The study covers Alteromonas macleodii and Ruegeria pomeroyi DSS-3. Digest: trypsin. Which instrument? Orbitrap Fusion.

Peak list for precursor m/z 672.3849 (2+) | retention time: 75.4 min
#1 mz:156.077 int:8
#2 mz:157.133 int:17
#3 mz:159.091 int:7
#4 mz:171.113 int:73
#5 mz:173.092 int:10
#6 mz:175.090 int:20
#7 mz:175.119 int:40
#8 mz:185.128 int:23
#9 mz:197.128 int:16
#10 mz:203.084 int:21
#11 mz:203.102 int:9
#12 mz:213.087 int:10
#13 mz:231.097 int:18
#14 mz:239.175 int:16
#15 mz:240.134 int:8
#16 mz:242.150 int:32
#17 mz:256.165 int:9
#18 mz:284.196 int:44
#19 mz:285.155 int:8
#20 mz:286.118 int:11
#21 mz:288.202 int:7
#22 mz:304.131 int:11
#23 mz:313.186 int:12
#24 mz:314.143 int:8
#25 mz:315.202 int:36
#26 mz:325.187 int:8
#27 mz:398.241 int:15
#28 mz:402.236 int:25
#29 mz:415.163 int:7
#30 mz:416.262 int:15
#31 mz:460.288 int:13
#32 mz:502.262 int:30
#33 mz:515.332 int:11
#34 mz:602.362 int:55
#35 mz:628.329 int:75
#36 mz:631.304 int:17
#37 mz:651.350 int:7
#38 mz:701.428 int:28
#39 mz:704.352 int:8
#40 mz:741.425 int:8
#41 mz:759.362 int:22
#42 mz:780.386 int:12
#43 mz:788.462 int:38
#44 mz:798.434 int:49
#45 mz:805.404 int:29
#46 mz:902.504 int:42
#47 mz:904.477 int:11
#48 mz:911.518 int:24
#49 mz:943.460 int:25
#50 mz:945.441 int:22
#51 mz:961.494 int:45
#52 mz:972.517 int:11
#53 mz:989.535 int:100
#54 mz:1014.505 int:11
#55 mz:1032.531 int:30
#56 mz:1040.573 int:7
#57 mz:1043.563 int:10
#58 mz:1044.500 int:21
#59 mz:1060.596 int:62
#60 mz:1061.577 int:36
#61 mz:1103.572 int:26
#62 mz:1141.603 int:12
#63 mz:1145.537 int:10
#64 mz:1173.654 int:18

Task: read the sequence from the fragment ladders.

Precursor (2+) at m/z 672.3849: neutral mass 1342.755 Da.

Beginning at water plus a proton (19.018), read the y ions from the C-terminus:
y1 175.119: +156.101 = R
y2 288.202: +113.083 = L/I
y3 416.262: +128.060 = Q
y4 515.332: +99.070 = V
y5 602.362: +87.030 = S
y6 701.428: +99.066 = V
y7 788.462: +87.034 = S
y8 902.504: +114.042 = N
y9 989.535: +87.031 = S
y11 1173.654: +184.119 = maybe A + L/I; order not shown
Delta (MH+ - last y): 170.11 = maybe A + V, or G + L/I; order not shown

b series, read from the N-terminus, starting from a proton (1.007):
b2 171.113: +170.106 = maybe A + V, or G + L/I; order not shown
b3 284.196: +113.083 = L/I

Across the two ladders, b 284.196 to the complement of y 989.535: 71.04 = A

Combined: [170.106 Da]LASNSVSVQLR. These steps give only the mass of each gap. L is written for L/I.

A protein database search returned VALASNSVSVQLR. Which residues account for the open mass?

The gap of 170.106 is VA, calculated 170.106.
Peptide mass: 1342.757 Da (calculated).

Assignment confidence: 99%
Assigned peaks:
mz,ion
171.113,b2
175.119,y1
256.165,internal ALA
284.196,b3
288.202,y2
416.262,y3
515.332,y4
602.362,y5
701.428,y6
788.462,y7
902.504,y8
972.517,y9-17
989.535,y9
1173.654,y11
Another precursor seems to contribute: MATELGLPESPAK, charge 2, m/z 672.35; its peaks: b2 203.084, b3 304.131, y3 315.202, y4 402.236, y6 628.329, y8 798.434, y9 911.518, y11 1141.603